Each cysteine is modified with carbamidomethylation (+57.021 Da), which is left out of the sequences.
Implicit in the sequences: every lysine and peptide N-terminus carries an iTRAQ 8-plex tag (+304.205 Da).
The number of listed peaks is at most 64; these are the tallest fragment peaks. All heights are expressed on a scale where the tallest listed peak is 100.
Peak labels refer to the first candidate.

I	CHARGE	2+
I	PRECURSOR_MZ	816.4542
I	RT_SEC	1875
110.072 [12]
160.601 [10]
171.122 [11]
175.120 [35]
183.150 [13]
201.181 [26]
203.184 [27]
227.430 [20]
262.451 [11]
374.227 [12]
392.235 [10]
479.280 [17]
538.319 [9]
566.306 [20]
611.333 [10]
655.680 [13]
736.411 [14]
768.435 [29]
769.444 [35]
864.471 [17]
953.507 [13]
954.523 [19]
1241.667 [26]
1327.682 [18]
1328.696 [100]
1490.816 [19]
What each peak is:
m/z 175.120: y1
m/z 768.435: y7
m/z 953.507: y9
m/z 479.280: b2
m/z 566.306: b3
m/z 736.411: b5
m/z 864.471: b6
m/z 1241.667: b10-NH3
m/z 538.319: a3
Candidate: SSSLGQPSPLAQR (prob. 0.99)
PTMs: only the fixed ones; Calculated monoisotopic mass: 1630.8945 Da; Precursor mass error: -0.4 ppm; Intensity explained: 33%; Residues whose order the peaks leave open: S1-S2, P7-Q12

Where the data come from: Sampled organism(s): Capra hircus. Recorded for this sample: strain: Anhui white goat; material: ovary; itraq mix: prepubertal and pubertal ovaries. Proteins were proteolysed with trypsin. Instrument = Q Exactive HF.